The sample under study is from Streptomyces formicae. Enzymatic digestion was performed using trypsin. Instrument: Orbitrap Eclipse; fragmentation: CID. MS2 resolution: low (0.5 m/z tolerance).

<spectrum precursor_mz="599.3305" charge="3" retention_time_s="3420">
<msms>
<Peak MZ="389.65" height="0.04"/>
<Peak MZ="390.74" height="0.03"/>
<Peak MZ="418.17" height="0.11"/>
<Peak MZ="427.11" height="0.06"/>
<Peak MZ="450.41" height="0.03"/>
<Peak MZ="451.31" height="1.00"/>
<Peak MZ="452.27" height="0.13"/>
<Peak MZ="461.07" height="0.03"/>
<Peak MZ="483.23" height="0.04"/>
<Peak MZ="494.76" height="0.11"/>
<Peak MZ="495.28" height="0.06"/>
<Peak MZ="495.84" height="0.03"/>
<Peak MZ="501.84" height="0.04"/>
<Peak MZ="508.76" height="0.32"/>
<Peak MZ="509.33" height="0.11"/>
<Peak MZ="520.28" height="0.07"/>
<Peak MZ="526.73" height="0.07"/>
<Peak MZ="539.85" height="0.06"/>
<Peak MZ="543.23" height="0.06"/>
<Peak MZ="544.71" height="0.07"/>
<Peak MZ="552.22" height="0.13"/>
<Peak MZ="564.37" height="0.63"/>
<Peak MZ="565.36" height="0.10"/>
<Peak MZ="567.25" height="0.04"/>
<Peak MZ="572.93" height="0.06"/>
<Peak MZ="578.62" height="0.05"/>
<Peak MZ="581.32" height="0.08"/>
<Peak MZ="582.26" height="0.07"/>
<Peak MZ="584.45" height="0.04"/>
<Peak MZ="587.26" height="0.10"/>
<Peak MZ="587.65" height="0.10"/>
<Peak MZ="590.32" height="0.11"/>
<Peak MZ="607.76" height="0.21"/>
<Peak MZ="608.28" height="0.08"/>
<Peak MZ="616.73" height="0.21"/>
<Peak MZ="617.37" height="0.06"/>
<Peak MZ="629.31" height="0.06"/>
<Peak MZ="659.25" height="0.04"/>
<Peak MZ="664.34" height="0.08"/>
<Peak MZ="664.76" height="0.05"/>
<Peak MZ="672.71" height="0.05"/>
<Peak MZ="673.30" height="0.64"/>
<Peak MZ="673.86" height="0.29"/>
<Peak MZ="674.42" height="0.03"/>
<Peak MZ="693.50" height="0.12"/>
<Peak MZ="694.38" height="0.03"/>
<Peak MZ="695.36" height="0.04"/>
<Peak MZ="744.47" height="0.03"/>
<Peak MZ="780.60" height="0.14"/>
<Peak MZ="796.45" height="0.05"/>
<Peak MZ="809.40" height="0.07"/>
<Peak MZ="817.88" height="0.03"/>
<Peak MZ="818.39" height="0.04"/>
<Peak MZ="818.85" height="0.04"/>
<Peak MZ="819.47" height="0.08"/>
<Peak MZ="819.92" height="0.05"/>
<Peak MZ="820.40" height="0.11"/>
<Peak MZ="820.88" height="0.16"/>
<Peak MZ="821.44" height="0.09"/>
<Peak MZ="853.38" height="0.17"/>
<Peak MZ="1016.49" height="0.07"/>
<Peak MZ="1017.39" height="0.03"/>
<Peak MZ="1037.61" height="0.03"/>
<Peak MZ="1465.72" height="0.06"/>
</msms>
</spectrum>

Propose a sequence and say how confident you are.
(+304.21)-AM(+15.99)ATTGYSELK(+304.21)
How sure: 99%

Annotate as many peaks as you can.
418.17: b(6)-H2O^2
451.31: y(1)
452.27: y(1) iso1
495.28: a(2)
508.76: b(7)^2
552.22: b(8)^2
564.37: y(2)
565.36: y(2) iso1
607.76: b(9)-H2O^2
616.73: b(9)^2
664.34: b(10)-H2O^2
673.30: b(10)^2
693.50: y(3)
694.38: y(3) iso1
695.36: b(4)
780.60: y(4)
796.45: b(5)
853.38: b(6)
1016.49: b(7)
1017.39: b(7) iso1

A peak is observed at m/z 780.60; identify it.
m/z 780.60 is due to y(4), that is, the last 4 residues (SELK), charge 1+.

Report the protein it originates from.
Inosine-5'-monophosphate dehydrogenase (KY5_4859, A0A291QED8), residues 364 to 374; the same sequence is also encoded elsewhere (other genes: 1).

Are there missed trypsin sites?
None present.

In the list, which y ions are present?
y1, y2, y3 and y4.